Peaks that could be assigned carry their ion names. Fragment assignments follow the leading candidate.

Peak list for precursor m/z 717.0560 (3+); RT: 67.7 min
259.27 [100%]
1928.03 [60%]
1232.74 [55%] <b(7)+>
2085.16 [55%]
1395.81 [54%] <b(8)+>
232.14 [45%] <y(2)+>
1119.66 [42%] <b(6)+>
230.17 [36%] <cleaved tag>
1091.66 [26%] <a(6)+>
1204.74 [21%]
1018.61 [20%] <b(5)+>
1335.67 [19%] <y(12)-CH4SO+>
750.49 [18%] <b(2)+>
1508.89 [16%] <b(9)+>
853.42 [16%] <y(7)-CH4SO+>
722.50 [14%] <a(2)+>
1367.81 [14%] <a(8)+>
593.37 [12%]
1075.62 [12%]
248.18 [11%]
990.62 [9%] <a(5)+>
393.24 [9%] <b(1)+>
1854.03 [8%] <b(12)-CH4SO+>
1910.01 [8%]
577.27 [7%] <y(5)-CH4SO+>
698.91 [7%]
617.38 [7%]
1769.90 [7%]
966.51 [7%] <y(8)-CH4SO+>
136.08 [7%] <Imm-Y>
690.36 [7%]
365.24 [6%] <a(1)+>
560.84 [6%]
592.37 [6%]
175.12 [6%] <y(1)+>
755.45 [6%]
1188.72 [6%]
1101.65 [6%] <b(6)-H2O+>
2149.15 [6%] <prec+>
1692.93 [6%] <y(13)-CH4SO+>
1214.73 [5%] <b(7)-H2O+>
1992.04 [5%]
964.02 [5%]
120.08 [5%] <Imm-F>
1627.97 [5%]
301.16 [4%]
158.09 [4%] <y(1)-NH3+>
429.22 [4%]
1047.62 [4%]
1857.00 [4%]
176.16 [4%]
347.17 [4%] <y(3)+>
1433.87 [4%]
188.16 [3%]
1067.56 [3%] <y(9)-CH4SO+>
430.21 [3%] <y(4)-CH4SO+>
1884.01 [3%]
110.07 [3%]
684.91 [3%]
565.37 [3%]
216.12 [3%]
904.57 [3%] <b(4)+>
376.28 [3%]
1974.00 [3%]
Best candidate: (tmt)-YK(tmt)PGNTLYLFM(ox)DGR (confidence 99%)
Modifications: a TMT 6/10/11-plex tag on the N-terminus, a TMT 6/10/11-plex tag on K2 and oxidation on M11 | Formula: C93[13C]8H155N21[15N]2O26S | Explained intensity: 55% | Bond coverage: 11 of 13 | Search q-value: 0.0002 | Organism: Bacillus subtilis

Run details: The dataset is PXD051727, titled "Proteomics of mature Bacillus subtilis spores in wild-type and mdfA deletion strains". Species sampled: Bacillus subtilis PY79. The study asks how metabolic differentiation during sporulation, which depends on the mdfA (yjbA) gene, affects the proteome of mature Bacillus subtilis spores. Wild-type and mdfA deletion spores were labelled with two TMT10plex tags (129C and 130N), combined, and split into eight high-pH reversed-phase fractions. The sample: strain: PY79; material: mature spores; extract: high pH reversed-phase peptide fraction; fraction: 7. Digested with trypsin. Measurements were performed with Orbitrap Fusion as the instrument.